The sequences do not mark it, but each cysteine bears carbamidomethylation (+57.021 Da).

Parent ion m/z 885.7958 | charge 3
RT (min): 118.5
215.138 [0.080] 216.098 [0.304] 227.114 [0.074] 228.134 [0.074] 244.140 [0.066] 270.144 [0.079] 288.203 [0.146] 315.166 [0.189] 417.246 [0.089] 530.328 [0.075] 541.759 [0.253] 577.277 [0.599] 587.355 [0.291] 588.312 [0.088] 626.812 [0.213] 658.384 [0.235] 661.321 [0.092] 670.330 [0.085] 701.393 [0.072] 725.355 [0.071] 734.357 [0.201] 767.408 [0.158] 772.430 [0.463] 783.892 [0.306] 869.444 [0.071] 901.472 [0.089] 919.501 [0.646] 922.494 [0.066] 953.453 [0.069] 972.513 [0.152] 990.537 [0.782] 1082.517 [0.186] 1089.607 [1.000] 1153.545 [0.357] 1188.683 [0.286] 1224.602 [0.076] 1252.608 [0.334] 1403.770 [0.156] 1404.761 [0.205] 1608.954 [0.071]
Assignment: SRPPEVTGEEAVSQVVAFNAGLELR [0.99]
Mods: none
Chemical formula: C115H187N33O39
Calculated mass: 2654.3664 Da
Precursor error: -0.3 ppm
Protein match: DUF481 domain-containing protein (MXAN_6090, Q1CZE8)
Precursor neutral mass: 2654.366 Da
Residues the ladder does not order: S1-R2, P3-T7, G8-E10, L24-R25
Labelled peaks:
m/z 288.203: y2 +LR
m/z 417.246: y3 +E
m/z 530.328: y4 +L
m/z 587.355: y5 +G
m/z 658.384: y6 +A
m/z 772.430: y7 +N
m/z 919.501: y8 +F
m/z 990.537: y9 +A
m/z 1089.607: y10 +V
m/z 1188.683: y11 +V
m/z 1403.770: y13 +SQ
m/z 244.140: b2 +SR
m/z 767.408: b7
m/z 1082.517: b10 +GEE
m/z 541.759: b10++
m/z 1153.545: b11 +A
m/z 577.277: b11++
m/z 1252.608: b12 +V
m/z 626.812: b12++
m/z 670.330: b13++ +S
m/z 734.357: b14++ +Q
m/z 783.892: b15++ +V
m/z 972.513: y9-H2O
m/z 227.114: b2-NH3
m/z 661.321: b13-H2O++
m/z 725.355: b14-H2O++
m/z 216.098: internal SQ
m/z 228.134: internal QV
m/z 315.166: internal VSQ

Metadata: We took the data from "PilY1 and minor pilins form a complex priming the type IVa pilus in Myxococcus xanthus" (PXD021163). Species: Myxococcus xanthus DK 1622. Sample conditions: strain: DK1622 derivative. Protease: trypsin. Source instrument: Q Exactive.